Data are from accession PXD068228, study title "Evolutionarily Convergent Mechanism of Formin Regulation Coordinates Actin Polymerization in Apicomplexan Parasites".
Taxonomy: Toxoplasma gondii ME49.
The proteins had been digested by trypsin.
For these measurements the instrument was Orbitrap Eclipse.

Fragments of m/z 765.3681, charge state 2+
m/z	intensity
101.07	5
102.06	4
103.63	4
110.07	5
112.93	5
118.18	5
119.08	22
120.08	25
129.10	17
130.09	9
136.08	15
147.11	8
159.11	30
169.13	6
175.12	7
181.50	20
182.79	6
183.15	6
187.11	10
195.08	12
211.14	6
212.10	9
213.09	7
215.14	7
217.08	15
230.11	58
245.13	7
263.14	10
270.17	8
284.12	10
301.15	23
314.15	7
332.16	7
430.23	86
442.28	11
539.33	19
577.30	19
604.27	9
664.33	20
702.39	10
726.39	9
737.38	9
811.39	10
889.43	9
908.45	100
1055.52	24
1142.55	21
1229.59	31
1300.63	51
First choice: TQASSFPFSFPGEK
Est. probability: 0.99
Elemental formula: C71H100N16O22
Theoretical neutral mass: 1528.7198 Da
Precursor error: +1.2 ppm
Bond coverage: 10 of 13
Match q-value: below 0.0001
Protein: SWI2/SNF2 ISWI-like SANT (SANT, S8GK42)
Taxon: Toxoplasma gondii
Measured neutral mass: 1528.722 Da
Explained peaks: [(147.11, "y1"), (430.23, "y4"), (577.30, "y5"), (664.33, "y6"), (811.39, "y7"), (908.45, "y8"), (1055.52, "y9"), (1142.55, "y10"), (1229.59, "y11"), (1300.63, "y12"), (230.11, "b2"), (301.15, "b3"), (129.10, "y1-H2O"), (130.09, "y1-NH3"), (212.10, "b2-H2O"), (213.09, "b2-NH3"), (284.12, "b3-NH3"), (604.27, "b6-H2O"), (245.13, "int(FP)"), (314.15, "int(SFP-H2O)"), (332.16, "int(SFP)"), (101.07, "Imm-Q"), (102.06, "Imm-E"), (120.08, "Imm-F")]